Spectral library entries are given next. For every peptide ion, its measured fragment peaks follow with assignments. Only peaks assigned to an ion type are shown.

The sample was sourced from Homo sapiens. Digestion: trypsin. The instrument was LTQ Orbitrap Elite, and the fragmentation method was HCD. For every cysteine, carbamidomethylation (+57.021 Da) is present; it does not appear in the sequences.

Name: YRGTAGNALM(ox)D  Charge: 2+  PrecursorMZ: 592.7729
136.075 5 imm(Y)
217.082 42 y2-CH4SO
261.125 7 internal-LM(ox)
263.069 8 y2-H2O
281.080 75 y2
303.144 5 b2-NH3
330.165 9 y3-CH4SO
352.158 8 b7-NH3++
360.674 8 b7++
387.188 6 b8-H2O++
387.680 15 b8-NH3++
394.165 7 y3
396.194 17 b8++
444.223 4 b9-NH3++
478.240 3 b4
521.278 3 a5
549.276 5 b5
560.773 22 prec-CH4SO++
606.300 5 b6
720.341 42 b7
763.384 49 a8
774.358 4 b8-NH3
791.378 100 b8
876.467 73 a9
887.431 5 b9-NH3
904.463 65 b9
Confidence: 99%